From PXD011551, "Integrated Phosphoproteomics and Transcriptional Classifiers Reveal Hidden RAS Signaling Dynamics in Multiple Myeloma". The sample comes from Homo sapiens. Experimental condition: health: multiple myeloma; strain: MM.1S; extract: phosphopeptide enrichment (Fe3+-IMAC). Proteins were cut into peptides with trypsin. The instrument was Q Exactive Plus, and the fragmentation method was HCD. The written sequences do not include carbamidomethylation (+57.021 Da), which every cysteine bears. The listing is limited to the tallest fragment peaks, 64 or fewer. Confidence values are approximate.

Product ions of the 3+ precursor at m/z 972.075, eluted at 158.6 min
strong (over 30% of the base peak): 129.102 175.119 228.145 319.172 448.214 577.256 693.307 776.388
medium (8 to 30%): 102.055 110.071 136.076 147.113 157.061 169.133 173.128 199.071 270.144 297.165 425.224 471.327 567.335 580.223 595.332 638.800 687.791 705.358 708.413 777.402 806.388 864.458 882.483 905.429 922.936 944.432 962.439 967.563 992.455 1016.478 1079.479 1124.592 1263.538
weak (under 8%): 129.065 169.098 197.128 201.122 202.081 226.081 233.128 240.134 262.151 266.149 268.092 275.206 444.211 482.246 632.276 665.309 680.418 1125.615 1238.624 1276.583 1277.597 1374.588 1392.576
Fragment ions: 102.055 (Imm-E) | 173.128 (internal LS-CO) | 175.119 (y1) | 201.122 (internal LS) | 202.081 (internal NS) | 228.145 (b2) | 262.151 (y2) | 297.165 (b3-H3PO4) | 319.172 (y3) | 425.224 (b4-H3PO4) | 444.211 (y8-H2O^2) | 448.214 (y4) | 482.246 (b5-H3PO4) | 577.256 (y5) | 580.223 (b5) | 595.332 (b6-H3PO4) | 632.276 (y12-H3PO4^2) | 665.309 (a6) | 693.307 (b6) | 705.358 (y6) | 708.413 (b7-H3PO4) | 776.388 (y7) | 806.388 (b7) | 882.483 (b9-H3PO4) | 905.429 (y8) | 962.439 (b9-H2O) | 992.455 (y9) | 1263.538 (y12-H3PO4) | 1392.576 (y13-H3PO4)
Likeliest peptide: RAS[+79.9663]QGLLSSIENSES[+79.9663]DSSEAKEEGSR via the M+1 peak (probable)
Formula: C108H183N35O55P2 | Theoretical neutral mass: 2912.2074 Da | Protein match: Telomere-associated protein RIF1 (RIF1, Q5UIP0) | Residues: 1540-1565 | Precursor neutral mass: 2913.203 Da (M+1 peak) | Stretches of unproven order: R1-A2, S3-G5, S8-S17